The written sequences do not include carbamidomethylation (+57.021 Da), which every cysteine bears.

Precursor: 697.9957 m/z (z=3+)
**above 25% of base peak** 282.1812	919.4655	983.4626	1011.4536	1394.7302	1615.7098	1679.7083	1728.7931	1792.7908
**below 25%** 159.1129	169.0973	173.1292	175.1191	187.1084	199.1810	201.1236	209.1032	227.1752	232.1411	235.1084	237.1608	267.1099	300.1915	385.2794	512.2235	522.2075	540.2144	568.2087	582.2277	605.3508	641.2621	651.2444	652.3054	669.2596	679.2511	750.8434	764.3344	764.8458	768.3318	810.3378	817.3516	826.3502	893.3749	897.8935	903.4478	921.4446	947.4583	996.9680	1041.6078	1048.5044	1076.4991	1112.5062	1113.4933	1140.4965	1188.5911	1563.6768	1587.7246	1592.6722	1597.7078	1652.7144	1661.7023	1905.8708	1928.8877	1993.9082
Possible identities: {"VSLISGGGS[+27.9949]GHEPSFSSM[+15.9949]VGR": 0.70, "VSLISGGGSGHEPS[+27.9949]FSSM[+15.9949]VGR": 0.10}
Same sequence; the site is what is uncertain.
Neutral mass: 2090.965 Da
Annotation (best match): 159.11 a2, 169.10 b2-H2O, 173.13 int. SL-CO, 175.12 y1, 187.11 b2, 199.18 int. LI-CO, 201.12 int. SL, 227.18 int. LI, 232.14 y2, 235.11 int. SF, 267.11 int. HE, 282.18 b3-H2O, 300.19 b3, 652.31 y6, 768.33 y15²⁺, 919.47 y9-CH4SO, 983.46 y9, 996.97 y20²⁺, 1048.50 y10-CH4SO, 1112.51 y10, 1592.67 y16, 1615.71 y17-CH4SO, 1661.70 y17-H2O, 1679.71 y17, 1728.79 y18-CH4SO, 1792.79 y18, 1905.87 y19

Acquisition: Organism: Sordaria macrospora. Sample conditions: material: mycelium; medium: biomalt maize medium (BMM), liquid; time: 3 days growth; extract: anti-TagRFP-T pulldown, in-gel tryptic digest. The peptides come from proteins digested with trypsin. Acquisition was done on Q Exactive HF. Note that fragments of known charge are reported as if singly charged.